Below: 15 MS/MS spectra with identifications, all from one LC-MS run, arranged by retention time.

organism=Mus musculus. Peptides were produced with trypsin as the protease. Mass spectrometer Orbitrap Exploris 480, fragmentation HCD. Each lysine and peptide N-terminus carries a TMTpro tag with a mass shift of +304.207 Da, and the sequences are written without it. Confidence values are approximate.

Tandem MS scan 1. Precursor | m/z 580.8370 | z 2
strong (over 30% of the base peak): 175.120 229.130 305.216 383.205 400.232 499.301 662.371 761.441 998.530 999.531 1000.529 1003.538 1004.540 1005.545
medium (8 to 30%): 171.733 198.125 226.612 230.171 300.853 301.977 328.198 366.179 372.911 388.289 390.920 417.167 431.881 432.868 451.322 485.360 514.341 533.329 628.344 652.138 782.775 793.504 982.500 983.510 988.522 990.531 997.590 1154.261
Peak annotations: {"y1 +R": 175.120, "y3 +PQ": 400.232, "y4 +V": 499.301, "y5 +E": 628.344, "b2 +VE": 533.329, "b3 +E": 662.371, "b4 +V": 761.441, "y3-NH3": 383.205, "whole tag": 305.216}
Interpretation: VEEVPQR
Chance of being right: 0.90
Other possibilities: -
Protein match: Ankyrin repeat domain-containing protein 11 (Ankrd11, E9Q4F7)
Precursor neutral mass: 1159.659 Da

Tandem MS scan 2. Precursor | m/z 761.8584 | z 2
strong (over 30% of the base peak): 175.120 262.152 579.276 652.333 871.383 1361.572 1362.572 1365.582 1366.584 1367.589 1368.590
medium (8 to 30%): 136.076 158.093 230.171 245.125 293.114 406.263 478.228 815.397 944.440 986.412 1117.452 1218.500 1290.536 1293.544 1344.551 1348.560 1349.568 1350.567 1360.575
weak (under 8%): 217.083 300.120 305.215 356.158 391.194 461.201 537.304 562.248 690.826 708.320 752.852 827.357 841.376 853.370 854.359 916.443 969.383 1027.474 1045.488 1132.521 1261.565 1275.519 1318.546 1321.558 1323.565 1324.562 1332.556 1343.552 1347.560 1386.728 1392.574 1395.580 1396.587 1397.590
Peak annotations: {"y1 +R": 175.120, "y2 +S": 262.152, "y3 +E": 391.194, "y4 +S": 478.228, "y5 +T": 579.276, "y6 +E": 708.320, "y7 +Y": 871.383, "y8 +D": 986.412, "y9 +M": 1117.452, "b1 +T": 406.263, "b2 +M": 537.304, "b3 +D": 652.333, "b4 +Y": 815.397, "b5 +E": 944.440, "b6 +T": 1045.488, "b7 +S": 1132.521, "b8 +E": 1261.565, "y1-NH3": 158.093, "y2-NH3": 245.125, "y4-NH3": 461.201, "y5-NH3": 562.248, "y7-H2O": 853.370, "y7-NH3": 854.359, "y8-NH3": 969.383, "b6-H2O": 1027.474, "a5": 916.443, "precursor-H2O 2+": 752.852, "internal SE": 217.083, "internal YE": 293.114, "Y immonium": 136.076, "whole tag": 305.215}
Interpretation: TMDYETSESR
Chance of being right: 0.99
Other possibilities: -
Protein match: Disheveled-associated activator of morphogenesis 1 (Daam1, Q8BPM0)
Precursor neutral mass: 1521.702 Da

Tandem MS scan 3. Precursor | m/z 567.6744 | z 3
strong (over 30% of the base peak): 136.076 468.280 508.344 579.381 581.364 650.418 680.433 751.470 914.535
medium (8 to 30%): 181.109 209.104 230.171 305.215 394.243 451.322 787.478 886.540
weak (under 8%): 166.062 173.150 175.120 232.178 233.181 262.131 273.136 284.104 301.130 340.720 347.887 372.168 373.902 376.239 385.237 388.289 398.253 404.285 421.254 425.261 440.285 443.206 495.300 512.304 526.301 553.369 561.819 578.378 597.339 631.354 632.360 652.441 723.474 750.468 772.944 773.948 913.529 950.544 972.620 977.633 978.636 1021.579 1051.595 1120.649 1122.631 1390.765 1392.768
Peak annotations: {"y1 +K": 451.322, "y2 +G": 508.344, "y3 +A": 579.381, "y4 +A": 650.418, "y5 +H": 787.478, "y5 2+": 394.243, "y6 +Y": 950.544, "y7 +A": 1021.579, "y8 +V": 1120.649, "b1 +Y": 468.280, "b2 +I": 581.364, "b3 +V": 680.433, "b4 +A": 751.470, "b5 +Y": 914.535, "b6 +H": 1051.595, "b6 2+": 526.301, "b7 +A": 1122.631, "b7 2+": 561.819, "b8 2+ +A": 597.339, "a1": 440.285, "a2": 553.369, "a3": 652.441, "a4": 723.474, "a5": 886.540, "internal HA-CO": 181.109, "internal HA": 209.104, "internal YH-CO": 273.136, "internal YH": 301.130, "internal AYH": 372.168, "internal AYHA": 443.206, "Y immonium": 136.076, "whole tag": 305.215}
Interpretation: YIVAYHAAGK
Chance of being right: 0.99
Other possibilities: -
Protein match: Pseudouridylate synthase 7 homolog (Pus7, Q91VU7)
Precursor neutral mass: 1700.001 Da

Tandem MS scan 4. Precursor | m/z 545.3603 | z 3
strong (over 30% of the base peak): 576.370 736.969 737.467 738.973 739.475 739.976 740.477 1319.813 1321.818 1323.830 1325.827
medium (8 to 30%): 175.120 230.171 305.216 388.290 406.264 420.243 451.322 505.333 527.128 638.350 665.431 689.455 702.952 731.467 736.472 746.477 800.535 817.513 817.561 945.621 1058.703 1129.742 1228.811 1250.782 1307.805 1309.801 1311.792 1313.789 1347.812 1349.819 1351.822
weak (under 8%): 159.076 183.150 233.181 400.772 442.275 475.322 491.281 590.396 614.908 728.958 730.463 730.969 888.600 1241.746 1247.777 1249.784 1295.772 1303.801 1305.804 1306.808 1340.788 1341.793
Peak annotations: {"y1 +R": 175.120, "y4 +PLK": 817.561, "y5 +A": 888.600, "y6 +G": 945.621, "y7 +L": 1058.703, "y8 +A": 1129.742, "y9 +V": 1228.811, "y9 2+": 614.908, "b1 +T": 406.264, "b2 +V": 505.333, "b3 +A": 576.370, "b4 +L": 689.455, "b5 +G": 746.477, "b6 +A": 817.513, "y2-NH3": 590.396, "y4-NH3": 800.535, "y4-NH3 2+": 400.772, "whole tag": 305.216}
Interpretation: TVALGAPLKR
Chance of being right: 0.99
Other possibilities: -
Protein match: Metal transporter CNNM3 (Cnnm3, Q32NY4)
Precursor neutral mass: 1633.059 Da

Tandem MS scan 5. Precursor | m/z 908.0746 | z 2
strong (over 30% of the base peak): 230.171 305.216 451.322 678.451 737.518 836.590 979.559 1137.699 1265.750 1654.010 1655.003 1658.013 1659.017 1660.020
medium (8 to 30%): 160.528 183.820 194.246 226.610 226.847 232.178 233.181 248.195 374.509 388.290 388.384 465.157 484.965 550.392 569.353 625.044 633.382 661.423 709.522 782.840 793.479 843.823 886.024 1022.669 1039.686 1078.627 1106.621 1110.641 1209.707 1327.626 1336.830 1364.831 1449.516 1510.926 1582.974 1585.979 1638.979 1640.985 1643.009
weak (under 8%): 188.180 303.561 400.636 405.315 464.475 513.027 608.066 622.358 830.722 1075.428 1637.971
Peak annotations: {"y1 +K": 451.322, "y2 +V": 550.392, "y3 +Q": 678.451, "y4 +D": 793.479, "y5 +W": 979.559, "y6 +V": 1078.627, "b1 +K": 737.518, "b2 +V": 836.590, "b3 +W": 1022.669, "b4 +D": 1137.699, "b4 2+": 569.353, "b5 +Q": 1265.750, "b5 2+": 633.382, "b6 +V": 1364.831, "y3-NH3": 661.423, "a1": 709.522, "a6": 1336.830, "whole tag": 305.216}
Interpretation: KVWDQVK
Chance of being right: 0.99
Other possibilities: -
Protein match: SWI/SNF-related matrix-associated actin-dependent regulator of chromatin subfamily E member 1 (Smarce1, O54941)
Precursor neutral mass: 1814.135 Da

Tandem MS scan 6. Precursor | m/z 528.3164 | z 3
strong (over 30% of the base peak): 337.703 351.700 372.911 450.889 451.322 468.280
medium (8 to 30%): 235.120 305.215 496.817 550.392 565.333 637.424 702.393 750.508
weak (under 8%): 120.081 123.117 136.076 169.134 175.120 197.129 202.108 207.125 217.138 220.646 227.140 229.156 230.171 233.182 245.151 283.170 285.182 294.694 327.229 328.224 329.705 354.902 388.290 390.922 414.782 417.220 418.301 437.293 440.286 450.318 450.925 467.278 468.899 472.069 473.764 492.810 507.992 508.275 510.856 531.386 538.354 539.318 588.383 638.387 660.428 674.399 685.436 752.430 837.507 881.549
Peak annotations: {"y1 +K": 451.322, "y2 +V": 550.392, "y3 +S": 637.424, "y4 +L": 750.508, "y5 +M": 881.549, "b1 +Y": 468.280, "b2 +P": 565.333, "b3 +H": 702.393, "b3 2+": 351.700, "b4 2+ +M": 417.220, "b5 2+ +L": 473.764, "b6-H2O 2+": 508.275, "a1": 440.286, "a3": 674.399, "internal PH-CO": 207.125, "internal PH": 235.120, "Y immonium": 136.076, "whole tag": 305.215}
Interpretation: YPHMLSVK
Chance of being right: 0.99
Other possibilities: -
Protein match: U6 snRNA-associated Sm-like protein LSm2 (Lsm2, O35900)
Precursor neutral mass: 1581.927 Da

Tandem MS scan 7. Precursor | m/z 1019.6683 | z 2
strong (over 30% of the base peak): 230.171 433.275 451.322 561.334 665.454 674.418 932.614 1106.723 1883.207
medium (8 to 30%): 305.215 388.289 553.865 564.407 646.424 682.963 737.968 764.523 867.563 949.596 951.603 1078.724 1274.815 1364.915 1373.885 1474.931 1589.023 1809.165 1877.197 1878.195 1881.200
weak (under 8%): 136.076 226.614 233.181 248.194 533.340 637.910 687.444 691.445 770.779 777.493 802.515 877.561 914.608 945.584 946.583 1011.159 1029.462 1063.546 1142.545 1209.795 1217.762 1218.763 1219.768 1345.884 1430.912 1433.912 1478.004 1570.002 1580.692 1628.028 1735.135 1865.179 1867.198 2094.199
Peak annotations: {"y1 +K": 451.322, "y2 +I": 564.407, "y3 +T": 665.454, "y4 +V": 764.523, "y6 +PA": 932.614, "y7 +K": 1364.915, "y7 2+": 682.963, "y8 +I": 1478.004, "b1 +Q": 433.275, "b2 +Q": 561.334, "b3 +I": 674.418, "b4 +K": 1106.723, "b6 +PA": 1274.815, "b6 2+": 637.910, "b7 +V": 1373.885, "b7 2+": 687.444, "b8 +T": 1474.931, "b8 2+": 737.968, "y6-H2O": 914.608, "y9-NH3": 1589.023, "b9-H2O": 1570.002, "a2": 533.340, "a3": 646.424, "a4": 1078.724, "a7": 1345.884, "precursor-NH3 2+": 1011.159, "whole tag": 305.215}
Interpretation: QQIKPAVTIK
Chance of being right: 0.99
Other possibilities: -
Protein match: COMM domain-containing protein 2 (Commd2, Q8BXC6)
Precursor neutral mass: 2037.322 Da

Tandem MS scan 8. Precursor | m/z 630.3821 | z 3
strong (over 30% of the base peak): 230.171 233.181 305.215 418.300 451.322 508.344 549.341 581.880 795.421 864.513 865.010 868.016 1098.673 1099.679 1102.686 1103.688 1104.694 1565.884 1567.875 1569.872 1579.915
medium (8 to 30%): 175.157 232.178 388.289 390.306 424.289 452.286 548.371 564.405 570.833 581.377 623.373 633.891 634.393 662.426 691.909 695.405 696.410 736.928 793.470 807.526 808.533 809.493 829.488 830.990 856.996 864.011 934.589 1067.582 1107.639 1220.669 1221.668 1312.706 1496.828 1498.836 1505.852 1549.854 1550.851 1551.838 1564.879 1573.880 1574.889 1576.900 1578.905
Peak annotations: {"y1 +K": 451.322, "y2 +G": 508.344, "y3 +D": 623.373, "y5 +GD": 795.421, "b1 +L": 418.300, "b2 +M": 549.341, "b3 +L": 662.426, "b6 2+ +KGD": 633.891, "a1": 390.306, "whole tag": 305.215}
Interpretation: LMLKGDDGK
Chance of being right: 0.90
Other possibilities: -
Precursor neutral mass: 1888.124 Da

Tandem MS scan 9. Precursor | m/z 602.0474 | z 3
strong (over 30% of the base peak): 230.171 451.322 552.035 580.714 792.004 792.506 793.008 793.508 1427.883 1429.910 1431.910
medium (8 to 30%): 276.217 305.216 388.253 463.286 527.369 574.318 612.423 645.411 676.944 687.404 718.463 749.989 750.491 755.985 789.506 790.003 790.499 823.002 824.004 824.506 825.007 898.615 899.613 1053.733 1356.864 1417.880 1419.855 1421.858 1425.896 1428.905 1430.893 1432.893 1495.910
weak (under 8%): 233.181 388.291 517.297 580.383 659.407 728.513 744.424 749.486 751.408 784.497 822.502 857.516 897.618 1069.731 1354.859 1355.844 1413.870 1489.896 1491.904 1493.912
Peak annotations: {"y1 +K": 451.322, "y4 +GLK": 1053.733, "y4 2+": 527.369, "y6 2+ +GI": 612.423, "y7 2+ +E": 676.944, "b4": 751.408, "b2-CH4SO": 517.297, "b3-CH4SO": 574.318, "b4-CH4SO": 687.404, "b5-CH4SO": 744.424, "precursor-CH4SO 3+": 580.714, "whole tag": 305.216}
Interpretation: M(ox)EGIGLKK
Chance of being right: 0.90
Other possibilities: -
Protein match: PRA1 family protein 3 (Arl6ip5, Q8R5J9)
Precursor neutral mass: 1803.120 Da

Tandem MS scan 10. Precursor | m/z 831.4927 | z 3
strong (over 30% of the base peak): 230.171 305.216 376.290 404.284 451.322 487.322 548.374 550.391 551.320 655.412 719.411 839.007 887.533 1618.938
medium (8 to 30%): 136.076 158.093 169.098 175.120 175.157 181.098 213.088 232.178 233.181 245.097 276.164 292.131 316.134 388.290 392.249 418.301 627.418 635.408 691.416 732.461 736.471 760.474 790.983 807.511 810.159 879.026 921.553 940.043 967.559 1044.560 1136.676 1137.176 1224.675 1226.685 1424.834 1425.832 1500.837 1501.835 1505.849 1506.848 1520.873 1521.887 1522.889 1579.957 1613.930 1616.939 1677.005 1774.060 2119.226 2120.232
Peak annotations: {"y1 +K": 451.322, "y2 +V": 550.391, "y3 +W": 736.471, "y4 +A": 807.511, "y5 +N": 921.553, "y8 +PKE": 1579.957, "y9 +P": 1677.005, "y9 2+": 839.007, "y10 +P": 1774.060, "y10 2+": 887.533, "b1 +V": 404.284, "b2 +M(ox)": 551.320, "b4 +PA": 719.411, "y10-NH3 2+": 879.026, "b2-CH4SO": 487.322, "b4-CH4SO": 655.412, "a1": 376.290, "a4": 691.416, "precursor-CH4SO 3+": 810.159, "internal PA": 169.098, "internal M(ox)P": 245.097, "internal M(ox)PA": 316.134, "internal PPK": 627.418, "internal PPPKEN": 967.559, "whole tag": 305.216}
Interpretation: VM(ox)PAPPPKENAWVK
Chance of being right: 0.99
Other possibilities: -
Protein match: Eukaryotic translation initiation factor 4B (Eif4b, Q8BGD9)
Precursor neutral mass: 2491.456 Da

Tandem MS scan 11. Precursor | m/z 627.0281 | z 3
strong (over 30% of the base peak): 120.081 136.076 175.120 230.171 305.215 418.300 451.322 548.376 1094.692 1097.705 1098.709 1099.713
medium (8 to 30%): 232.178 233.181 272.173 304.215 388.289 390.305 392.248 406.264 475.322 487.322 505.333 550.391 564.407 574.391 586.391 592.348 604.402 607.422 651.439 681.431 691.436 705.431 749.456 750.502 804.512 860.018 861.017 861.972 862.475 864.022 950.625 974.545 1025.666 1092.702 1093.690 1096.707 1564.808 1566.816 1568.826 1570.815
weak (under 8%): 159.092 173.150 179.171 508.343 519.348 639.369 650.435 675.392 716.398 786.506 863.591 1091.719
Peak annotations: {"y1 +R": 175.120, "y2 +K": 607.422, "y2 2+": 304.215, "b1 +L": 418.300, "b2 +T": 519.348, "y3-NH3": 705.431, "a1": 390.305, "F immonium": 120.081, "whole tag": 305.215}
Interpretation: LTSSFVSMDKR
Chance of being right: 0.90
Other possibilities: -
Protein match: Terminal uridylyltransferase 4 (Tut4, B2RX14)
Precursor neutral mass: 1878.062 Da

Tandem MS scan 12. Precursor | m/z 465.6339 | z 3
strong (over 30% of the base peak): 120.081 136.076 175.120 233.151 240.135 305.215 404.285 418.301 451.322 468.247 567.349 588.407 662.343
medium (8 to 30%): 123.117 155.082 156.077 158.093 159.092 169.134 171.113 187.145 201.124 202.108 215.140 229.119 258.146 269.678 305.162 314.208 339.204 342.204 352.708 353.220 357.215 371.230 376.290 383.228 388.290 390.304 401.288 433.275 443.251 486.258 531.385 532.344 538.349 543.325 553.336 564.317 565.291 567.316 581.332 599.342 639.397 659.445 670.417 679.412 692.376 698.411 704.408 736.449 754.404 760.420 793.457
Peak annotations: {"y1 +R": 175.120, "y3 +IL": 401.288, "y4 +H": 538.349, "y4 2+": 269.678, "y5 +T": 639.397, "y6 +P": 736.449, "b1 +L": 418.301, "b2 +L": 531.385, "b3 +G": 588.407, "b4 +A": 659.445, "y1-NH3": 158.093, "a1": 390.304, "internal LGAP": 339.204, "whole tag": 305.215}
Interpretation: LLGAPTHILR
Chance of being right: 0.99
Other possibilities: -
Protein match: Mediator of RNA polymerase II transcription subunit 14 (Med14, A2ABV5)
Precursor neutral mass: 1393.880 Da

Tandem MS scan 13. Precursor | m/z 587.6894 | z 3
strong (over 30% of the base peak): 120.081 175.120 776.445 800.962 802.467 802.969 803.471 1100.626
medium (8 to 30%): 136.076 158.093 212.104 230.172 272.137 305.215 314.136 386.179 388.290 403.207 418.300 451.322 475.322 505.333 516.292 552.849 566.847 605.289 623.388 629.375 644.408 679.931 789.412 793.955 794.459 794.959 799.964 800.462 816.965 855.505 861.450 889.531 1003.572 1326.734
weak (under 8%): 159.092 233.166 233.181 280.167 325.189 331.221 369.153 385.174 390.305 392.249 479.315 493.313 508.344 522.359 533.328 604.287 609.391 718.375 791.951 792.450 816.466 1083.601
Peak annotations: {"y1 +R": 175.120, "y3 +NN": 403.207, "y4 +L": 516.292, "y5 +I": 629.375, "y6 +F": 776.445, "y7 +I": 889.531, "y8 +N": 1003.572, "y9 +P": 1100.626, "b1 +L": 418.300, "b2 +S": 505.333, "b3 2+ +R": 331.221, "b6 2+ +PNI": 493.313, "b7 2+ +F": 566.847, "b8 2+ +I": 623.388, "b9 2+ +L": 679.931, "y1-NH3": 158.093, "y2-NH3": 272.137, "y3-NH3": 386.179, "y9-NH3": 1083.601, "y11-NH3": 1326.734, "b3-NH3": 644.408, "b5-NH3": 855.505, "a1": 390.305, "internal PN": 212.104, "internal PNI": 325.189, "F immonium": 120.081, "whole tag": 305.215}
Interpretation: LSRPNIFILNNR
Chance of being right: 0.99
Other possibilities: -
Protein match: Mitofusin-2 (Mfn2, Q80U63)
Precursor neutral mass: 1760.046 Da

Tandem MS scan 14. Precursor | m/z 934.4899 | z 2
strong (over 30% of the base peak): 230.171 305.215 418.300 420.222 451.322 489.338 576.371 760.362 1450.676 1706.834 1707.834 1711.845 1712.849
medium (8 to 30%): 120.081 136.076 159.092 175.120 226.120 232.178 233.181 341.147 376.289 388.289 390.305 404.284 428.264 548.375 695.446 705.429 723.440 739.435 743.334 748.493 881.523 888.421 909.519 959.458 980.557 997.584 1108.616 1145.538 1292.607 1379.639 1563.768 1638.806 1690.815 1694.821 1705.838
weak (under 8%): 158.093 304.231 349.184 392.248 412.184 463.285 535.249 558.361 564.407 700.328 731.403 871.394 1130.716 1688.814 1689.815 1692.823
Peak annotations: {"y1 +R": 175.120, "y3 +SS": 349.184, "y4 +A": 420.222, "y5 +D": 535.249, "y7 +PQ": 760.362, "y8 +Q": 888.421, "y9 +A": 959.458, "y10 +W": 1145.538, "y11 +F": 1292.607, "y12 +S": 1379.639, "y13 +A": 1450.676, "b1 +L": 418.300, "b2 +A": 489.338, "b3 +S": 576.371, "b4 +F": 723.440, "b5 +W": 909.519, "b6 +A": 980.557, "b7 +Q": 1108.616, "y1-NH3": 158.093, "y7-NH3": 743.334, "y8-NH3": 871.394, "b3-H2O": 558.361, "b4-H2O": 705.429, "a1": 390.305, "a3": 548.375, "a4": 695.446, "a5": 881.523, "internal QP": 226.120, "internal PQD": 341.147, "internal PQDA": 412.184, "F immonium": 120.081, "W immonium": 159.092, "whole tag": 305.215}
Interpretation: LASFWAQPQDASSR
Chance of being right: 0.99
Other possibilities: -
Protein match: Acylglycerol kinase, mitochondrial (Agk, Q9ESW4)
Precursor neutral mass: 1866.965 Da

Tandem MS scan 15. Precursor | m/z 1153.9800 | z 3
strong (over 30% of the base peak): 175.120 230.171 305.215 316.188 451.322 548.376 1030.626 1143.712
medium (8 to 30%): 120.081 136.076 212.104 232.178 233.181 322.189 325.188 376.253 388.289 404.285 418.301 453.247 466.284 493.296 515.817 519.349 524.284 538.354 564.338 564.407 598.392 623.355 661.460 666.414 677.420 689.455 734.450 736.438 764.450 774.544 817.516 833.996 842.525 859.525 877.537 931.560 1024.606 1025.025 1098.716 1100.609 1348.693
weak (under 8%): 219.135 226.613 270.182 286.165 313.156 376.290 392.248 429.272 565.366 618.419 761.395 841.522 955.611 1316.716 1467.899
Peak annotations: {"y1 +K": 451.322, "y2 +S": 538.354, "y3 +Q": 666.414, "y4 +K": 1098.716, "b1 +S": 392.248, "b2 +T": 493.296, "b3 +A": 564.338, "b4 +I": 677.420, "b5 +S": 764.450, "b6 +L": 877.537, "b7 +F": 1024.606, "b9 +YE": 1316.716, "b6-H2O": 859.525, "F immonium": 120.081, "Y immonium": 136.076, "whole tag": 305.215}
Interpretation: STAISLFYELSENDLNFIKQSK
Chance of being right: 0.99
Other possibilities: -
Protein match: Elongation factor 2 (Eef2, P58252)
Precursor neutral mass: 3458.918 Da